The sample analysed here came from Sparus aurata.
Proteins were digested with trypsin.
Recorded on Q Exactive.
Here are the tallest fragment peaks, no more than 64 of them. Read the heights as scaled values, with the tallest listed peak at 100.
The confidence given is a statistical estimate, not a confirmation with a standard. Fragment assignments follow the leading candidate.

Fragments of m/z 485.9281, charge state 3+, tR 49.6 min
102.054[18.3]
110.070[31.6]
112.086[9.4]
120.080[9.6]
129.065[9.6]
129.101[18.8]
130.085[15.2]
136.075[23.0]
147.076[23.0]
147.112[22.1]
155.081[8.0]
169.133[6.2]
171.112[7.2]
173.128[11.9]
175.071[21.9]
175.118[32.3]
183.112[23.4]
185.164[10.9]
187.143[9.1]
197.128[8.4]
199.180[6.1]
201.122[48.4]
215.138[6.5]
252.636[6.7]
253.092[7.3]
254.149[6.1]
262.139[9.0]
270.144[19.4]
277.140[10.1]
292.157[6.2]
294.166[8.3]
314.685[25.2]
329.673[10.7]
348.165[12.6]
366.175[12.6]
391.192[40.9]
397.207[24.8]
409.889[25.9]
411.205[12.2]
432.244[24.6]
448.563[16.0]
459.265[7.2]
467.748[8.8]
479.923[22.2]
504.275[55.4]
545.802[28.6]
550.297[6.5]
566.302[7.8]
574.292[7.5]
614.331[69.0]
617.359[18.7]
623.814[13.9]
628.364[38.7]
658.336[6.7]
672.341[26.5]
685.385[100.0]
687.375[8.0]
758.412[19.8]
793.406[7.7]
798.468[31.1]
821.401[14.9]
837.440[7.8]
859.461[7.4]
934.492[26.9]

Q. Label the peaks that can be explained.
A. 175.118 is y1+; 391.192 is y3+; 504.275 is y4+; 617.359 is y5+; 837.440 is y7+; 934.492 is y8+; 467.748 is y8++; 545.802 is y9++; 614.331 is y10++; 409.889 is y10+++; 366.175 is b3+; 348.165 is b3-H2O+; 252.636 is b4-H2O++; 658.336 is b6-H2O+; 329.673 is b6-H2O++; 821.401 is b7-H2O+; 411.205 is b7-H2O++; 102.054 is a1+; 201.122 is a2+; 479.923 is prec-H2O+++; 155.081 is int. PG; 294.166 is int. HR; 110.070 is imm(H); 112.086 is imm(R-NH3); 136.075 is imm(Y)

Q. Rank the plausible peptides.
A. EVHRPGYLLSER
Match confidence: very high
Other contenders: -